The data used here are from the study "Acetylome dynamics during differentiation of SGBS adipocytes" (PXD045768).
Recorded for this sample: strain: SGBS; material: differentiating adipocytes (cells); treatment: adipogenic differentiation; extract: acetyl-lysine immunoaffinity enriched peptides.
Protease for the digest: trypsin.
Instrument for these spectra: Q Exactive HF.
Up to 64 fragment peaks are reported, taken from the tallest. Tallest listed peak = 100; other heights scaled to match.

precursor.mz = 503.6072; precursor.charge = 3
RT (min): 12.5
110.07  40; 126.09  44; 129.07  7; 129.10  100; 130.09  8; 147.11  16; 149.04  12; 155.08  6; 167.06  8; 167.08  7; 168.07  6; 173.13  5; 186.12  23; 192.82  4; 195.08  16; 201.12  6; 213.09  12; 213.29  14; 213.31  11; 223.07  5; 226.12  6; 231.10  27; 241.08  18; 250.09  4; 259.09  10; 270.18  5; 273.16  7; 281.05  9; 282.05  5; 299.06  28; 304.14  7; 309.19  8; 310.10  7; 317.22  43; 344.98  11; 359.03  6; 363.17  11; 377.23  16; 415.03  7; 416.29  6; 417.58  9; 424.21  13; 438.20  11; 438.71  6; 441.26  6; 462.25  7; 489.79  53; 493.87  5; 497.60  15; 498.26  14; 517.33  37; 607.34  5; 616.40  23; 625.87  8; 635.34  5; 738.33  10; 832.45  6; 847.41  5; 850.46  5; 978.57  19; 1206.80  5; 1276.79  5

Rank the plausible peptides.
EESGKPGAHVTVK[Acetyl]K
Confidence: 99%
Next best: none close

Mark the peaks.
| m/z | ion |
|---|---|
| 147.11 | y1 |
| 317.22 | y2 |
| 416.29 | y3 |
| 517.33 | y4 |
| 616.40 | y5 |
| 377.23 | y6(2+) |
| 441.26 | y8(2+) |
| 978.57 | y9 |
| 489.79 | y9(2+) |
| 625.87 | y12(2+) |
| 259.09 | b2 |
| 129.10 | y1-18 |
| 130.09 | y1-17 |
| 241.08 | b2-18 |
| 438.20 | b9-18(2+) |
| 231.10 | a2 |
| 497.60 | p-18(3+) |
| 129.07 | internal-GA |
| 155.08 | internal-PG |
| 173.13 | internal-VT-28 |
| 186.12 | internal-GK |
| 201.12 | internal-VT |
| 226.12 | internal-PGA |
| 270.18 | internal-VK[Acetyl] |
| 273.16 | internal-SGK |
| 363.17 | internal-PGAH |
| 462.25 | internal-PGAHV |
| 110.07 | imm. H |
| 126.09 | imm. K(ac)-17 |

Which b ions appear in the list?
b2.

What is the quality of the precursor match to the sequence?
With a calculated m/z of 503.6071, the error comes to +0.2 ppm.

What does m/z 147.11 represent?
The peak at m/z 147.11 belongs to y1, i.e. the last residue (K), charge 1+.